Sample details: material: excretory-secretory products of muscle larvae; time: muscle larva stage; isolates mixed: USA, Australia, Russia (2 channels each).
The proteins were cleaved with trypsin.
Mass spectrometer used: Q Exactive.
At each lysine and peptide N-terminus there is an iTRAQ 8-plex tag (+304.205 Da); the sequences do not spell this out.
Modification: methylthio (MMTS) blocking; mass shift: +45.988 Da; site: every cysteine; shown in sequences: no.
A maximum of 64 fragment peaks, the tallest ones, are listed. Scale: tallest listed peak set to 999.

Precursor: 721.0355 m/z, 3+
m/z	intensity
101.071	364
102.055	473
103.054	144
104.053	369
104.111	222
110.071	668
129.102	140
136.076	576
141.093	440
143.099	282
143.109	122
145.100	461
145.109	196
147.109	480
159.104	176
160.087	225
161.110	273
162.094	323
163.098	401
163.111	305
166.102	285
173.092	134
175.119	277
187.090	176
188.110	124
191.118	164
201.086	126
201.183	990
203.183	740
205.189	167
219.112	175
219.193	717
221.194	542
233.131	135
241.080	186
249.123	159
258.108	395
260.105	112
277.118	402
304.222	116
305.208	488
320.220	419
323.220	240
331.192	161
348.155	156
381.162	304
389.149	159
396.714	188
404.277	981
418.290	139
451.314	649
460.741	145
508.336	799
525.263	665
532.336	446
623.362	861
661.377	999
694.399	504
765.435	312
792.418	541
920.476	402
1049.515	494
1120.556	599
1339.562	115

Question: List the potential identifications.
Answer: VQEMQEAFEAAN(+0.98)GK (99%)

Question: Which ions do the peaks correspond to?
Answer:
101.071	imm Q
102.055	imm E
104.053	imm M
258.108	int AAN(+0.98)
305.208	intact tag
348.155	int EAF
389.149	int QEM
404.277	b1
451.314	y1
508.336	y2
532.336	b2
623.362	y3
661.377	b3
694.399	y4
765.435	y5
792.418	b4
920.476	b5
1049.515	b6
1120.556	b7

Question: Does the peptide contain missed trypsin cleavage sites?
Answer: None were missed.

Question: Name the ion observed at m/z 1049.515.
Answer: m/z 1049.515 is due to b6, that is, the first 6 residues (VQEMQE), charge 1+.